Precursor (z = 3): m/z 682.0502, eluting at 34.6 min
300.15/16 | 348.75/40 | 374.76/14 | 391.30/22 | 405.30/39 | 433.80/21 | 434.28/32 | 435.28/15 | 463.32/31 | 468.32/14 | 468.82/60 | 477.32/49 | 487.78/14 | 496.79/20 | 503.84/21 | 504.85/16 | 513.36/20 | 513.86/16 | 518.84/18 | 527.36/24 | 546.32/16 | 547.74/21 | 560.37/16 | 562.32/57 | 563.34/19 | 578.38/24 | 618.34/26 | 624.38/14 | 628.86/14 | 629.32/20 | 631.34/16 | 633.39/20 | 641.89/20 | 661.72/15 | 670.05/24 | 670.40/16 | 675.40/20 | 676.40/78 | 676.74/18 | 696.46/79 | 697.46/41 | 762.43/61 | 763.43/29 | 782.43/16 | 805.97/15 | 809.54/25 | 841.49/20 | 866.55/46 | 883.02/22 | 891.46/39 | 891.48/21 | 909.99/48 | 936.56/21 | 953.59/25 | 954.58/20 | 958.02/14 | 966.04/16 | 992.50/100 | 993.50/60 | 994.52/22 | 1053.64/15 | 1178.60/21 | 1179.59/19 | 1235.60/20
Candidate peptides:
1. LLKVNQIGSVTESIQACKL (confidence 0.50)
2. LLKVNQIGSVTESLQACKL (confidence 0.50)
The sequence fits with Ile and with Leu.
Measured neutral mass: 2043.129 Da
Ions assigned (best match): 348.75 b6^2 | 405.30 b7^2 | 433.80 b8^2 | 434.28 y4 | 468.32 b9-H2O^2 | 477.32 b9^2 | 496.79 y9^2 | 546.32 y10^2 | 562.32 y5 | 563.34 y5 13C | 618.34 y12^2 | 641.89 b12^2 | 675.40 y6 | 696.46 b6 | 697.46 b6 13C | 762.43 y7 | 763.43 y7 13C | 805.97 b15^2 | 809.54 b7 | 841.49 b16^2 | 866.55 b8 | 891.46 y8 | 909.99 y17^2 | 953.59 b9 | 966.04 y18^2 | 992.50 y9 | 993.50 y9 13C | 1178.60 y11 | 1179.59 y11 13C | 1235.60 y12

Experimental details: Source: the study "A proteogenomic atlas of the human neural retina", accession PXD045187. Sample source (organism): Homo sapiens. The sample: material: neural retina; clinical group: healthy (no visual impairment). The enzyme used for digestion was chymotrypsin. Mass spectrometer: timsTOF Pro 2. Expect fragment mass errors of up to 0.5 m/z.